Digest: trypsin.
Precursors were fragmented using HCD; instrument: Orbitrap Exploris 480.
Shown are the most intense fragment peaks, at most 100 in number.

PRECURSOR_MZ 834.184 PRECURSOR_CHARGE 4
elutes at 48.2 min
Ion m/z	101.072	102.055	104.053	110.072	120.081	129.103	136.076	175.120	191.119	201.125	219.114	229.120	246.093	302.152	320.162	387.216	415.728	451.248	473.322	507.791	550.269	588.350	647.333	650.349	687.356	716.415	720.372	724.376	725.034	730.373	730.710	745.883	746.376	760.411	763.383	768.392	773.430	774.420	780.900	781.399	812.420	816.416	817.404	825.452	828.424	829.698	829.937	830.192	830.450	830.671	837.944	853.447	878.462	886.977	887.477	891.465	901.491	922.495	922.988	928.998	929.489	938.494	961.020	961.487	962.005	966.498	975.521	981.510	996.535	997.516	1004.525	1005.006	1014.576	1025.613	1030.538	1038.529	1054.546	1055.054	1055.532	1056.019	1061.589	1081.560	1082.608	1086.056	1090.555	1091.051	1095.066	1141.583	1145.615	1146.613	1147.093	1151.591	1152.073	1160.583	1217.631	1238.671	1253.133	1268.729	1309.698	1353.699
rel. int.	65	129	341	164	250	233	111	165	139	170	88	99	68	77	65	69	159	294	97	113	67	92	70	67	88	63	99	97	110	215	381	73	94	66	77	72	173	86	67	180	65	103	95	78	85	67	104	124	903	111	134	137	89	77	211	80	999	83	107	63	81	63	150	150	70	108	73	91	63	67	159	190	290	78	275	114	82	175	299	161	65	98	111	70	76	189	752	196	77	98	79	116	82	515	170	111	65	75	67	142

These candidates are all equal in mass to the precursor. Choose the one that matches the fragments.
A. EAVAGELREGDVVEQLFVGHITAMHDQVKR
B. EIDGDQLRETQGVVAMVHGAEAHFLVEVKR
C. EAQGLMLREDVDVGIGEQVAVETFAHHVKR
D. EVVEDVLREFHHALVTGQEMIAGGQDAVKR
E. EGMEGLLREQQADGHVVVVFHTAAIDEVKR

Option D, EVVEDVLREFHHALVTGQEMIAGGQDAVKR.

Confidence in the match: 0.99
Peak labels:
- 101.072: imm(Q)
- 102.055: a1
- 104.053: imm(M)
- 110.072: imm(H)
- 120.081: imm(F)
- 175.120: y1
- 201.125: a2
- 229.120: b2
- 387.216: y7++
- 415.728: y8++
- 451.248: y9++
- 473.322: y4
- 507.791: y10++
- 588.350: y5
- 687.356: b18+++
- 716.415: y6
- 730.373: y14++
- 745.883: b12++
- 773.430: y7
- 780.900: y15++
- 781.399: b13++
- 829.937: p-NH3++++
- 830.192: p-NH3++++ iso1
- 830.450: y8
- 837.944: b14++
- 878.462: b15-H2O++
- 886.977: y17++
- 887.477: b15++
- 901.491: y9
- 922.495: y18++
- 928.998: b16-H2O++
- 929.489: b16-NH3++
- 966.498: b17++
- 1014.576: y10
- 1030.538: b18++
- 1086.056: b19-H2O++
- 1095.066: b19++
- 1145.615: y11
- 1146.613: y11 iso1
- 1152.073: b20-NH3++
- 1160.583: b20++
- 1353.699: b11